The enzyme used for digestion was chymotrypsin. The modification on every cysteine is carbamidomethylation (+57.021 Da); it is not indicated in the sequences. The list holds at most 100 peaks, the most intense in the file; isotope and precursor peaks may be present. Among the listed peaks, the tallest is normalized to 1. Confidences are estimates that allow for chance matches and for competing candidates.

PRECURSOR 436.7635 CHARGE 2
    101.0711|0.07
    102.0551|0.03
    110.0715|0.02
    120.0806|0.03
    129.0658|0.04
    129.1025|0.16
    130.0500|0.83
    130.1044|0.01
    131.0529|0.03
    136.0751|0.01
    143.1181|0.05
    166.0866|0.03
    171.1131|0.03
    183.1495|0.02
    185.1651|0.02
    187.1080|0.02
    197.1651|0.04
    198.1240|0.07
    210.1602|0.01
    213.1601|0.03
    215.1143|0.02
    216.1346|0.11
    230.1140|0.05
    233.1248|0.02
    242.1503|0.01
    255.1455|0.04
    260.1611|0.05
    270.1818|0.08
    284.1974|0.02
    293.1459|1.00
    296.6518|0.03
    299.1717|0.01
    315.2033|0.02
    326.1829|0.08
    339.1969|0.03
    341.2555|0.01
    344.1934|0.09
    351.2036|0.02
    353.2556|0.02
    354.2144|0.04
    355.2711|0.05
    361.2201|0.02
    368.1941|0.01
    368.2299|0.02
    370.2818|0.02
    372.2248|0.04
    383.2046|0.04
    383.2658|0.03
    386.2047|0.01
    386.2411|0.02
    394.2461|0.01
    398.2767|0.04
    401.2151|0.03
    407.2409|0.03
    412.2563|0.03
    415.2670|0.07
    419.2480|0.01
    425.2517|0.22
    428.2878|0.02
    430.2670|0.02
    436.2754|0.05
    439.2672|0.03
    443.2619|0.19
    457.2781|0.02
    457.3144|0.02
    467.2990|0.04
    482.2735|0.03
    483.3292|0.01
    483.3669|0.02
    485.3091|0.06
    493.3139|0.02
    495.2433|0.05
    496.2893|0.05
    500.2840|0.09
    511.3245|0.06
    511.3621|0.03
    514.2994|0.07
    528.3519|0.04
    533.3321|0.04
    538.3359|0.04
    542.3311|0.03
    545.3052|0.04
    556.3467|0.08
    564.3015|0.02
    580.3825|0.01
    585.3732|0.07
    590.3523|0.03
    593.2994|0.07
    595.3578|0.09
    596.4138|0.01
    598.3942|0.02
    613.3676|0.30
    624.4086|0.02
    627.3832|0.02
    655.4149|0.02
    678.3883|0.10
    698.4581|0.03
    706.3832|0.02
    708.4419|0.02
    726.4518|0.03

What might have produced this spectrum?
AGSKVIGIQ
Estimated confidence: 90%

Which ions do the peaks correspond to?
101.0711 = a2, 129.0658 = b2, 130.0500 = y1-NH3, 131.0529 = y1-NH3 M+1, 242.1503 = y2-H2O, 260.1611 = y2, 270.1818 = int(VIG), 284.1974 = int(IGI), 299.1717 = y3-H2O, 315.2033 = int(SKV), 326.1829 = b4-H2O, 341.2555 = int(KVI), 344.1934 = b4, 372.2248 = int(GSKV), 383.2658 = int(VIGI), 398.2767 = int(KVIG), 412.2563 = y4-H2O, 415.2670 = a5, 425.2517 = b5-H2O, 428.2878 = int(SKVI), 430.2670 = y4, 443.2619 = b5, 528.3519 = a6, 538.3359 = b6-H2O, 556.3467 = b6, 585.3732 = a7, 595.3578 = b7-H2O, 613.3676 = b7, 698.4581 = a8, 708.4419 = b8-H2O, 726.4518 = b8